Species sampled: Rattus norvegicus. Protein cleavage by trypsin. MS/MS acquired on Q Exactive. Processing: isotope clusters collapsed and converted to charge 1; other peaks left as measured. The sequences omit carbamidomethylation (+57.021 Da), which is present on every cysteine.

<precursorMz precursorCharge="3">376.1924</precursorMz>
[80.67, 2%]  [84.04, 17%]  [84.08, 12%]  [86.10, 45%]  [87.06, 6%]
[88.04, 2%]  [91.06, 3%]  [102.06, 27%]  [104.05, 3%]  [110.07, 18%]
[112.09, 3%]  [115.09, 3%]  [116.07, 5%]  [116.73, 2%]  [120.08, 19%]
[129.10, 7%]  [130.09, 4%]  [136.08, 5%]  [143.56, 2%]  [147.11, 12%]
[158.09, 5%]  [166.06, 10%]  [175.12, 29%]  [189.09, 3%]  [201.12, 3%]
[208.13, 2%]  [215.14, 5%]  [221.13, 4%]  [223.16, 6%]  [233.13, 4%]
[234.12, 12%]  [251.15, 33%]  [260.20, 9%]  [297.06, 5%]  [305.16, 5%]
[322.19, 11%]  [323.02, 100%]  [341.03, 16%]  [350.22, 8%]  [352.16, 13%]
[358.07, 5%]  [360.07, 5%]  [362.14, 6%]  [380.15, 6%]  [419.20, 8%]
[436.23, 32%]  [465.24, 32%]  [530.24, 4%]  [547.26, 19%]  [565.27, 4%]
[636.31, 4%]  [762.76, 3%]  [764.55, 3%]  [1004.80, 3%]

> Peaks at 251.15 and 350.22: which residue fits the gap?
The match is valine (V): gap 99.07, residue mass 99.07.

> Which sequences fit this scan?
LHVDPENFR
How sure: 99%

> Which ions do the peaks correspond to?
* 86.10 = Imm-L/I
* 251.15 = b2
* 465.24 = b4
* 436.23 = y3
* 175.12 = y1
* 102.06 = Imm-E
* 120.08 = Imm-F
* 547.26 = y4-H2O
* 110.07 = Imm-H
* 84.04 = Imm-E-H2O
* 352.16 = internal HVD
* 322.19 = y2
* 350.22 = b3
* 419.20 = y3-NH3
* 87.06 = Imm-N
* 223.16 = a2
* 305.16 = y2-NH3
* 158.09 = y1-NH3
* 233.13 = b4²⁺
* 565.27 = y4
* 112.09 = Imm-R-NH3
* 88.04 = Imm-D

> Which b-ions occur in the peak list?
b2, b3 and b4.

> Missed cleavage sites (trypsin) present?
It has none.

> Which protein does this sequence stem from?
Hemoglobin subunit beta-2 (P11517), residues 97 to 105; the same sequence is also encoded elsewhere (other genes: 7).

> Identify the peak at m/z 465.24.
The signal at m/z 465.24 is annotated b4: the first 4 residues (LHVD), charge 1+.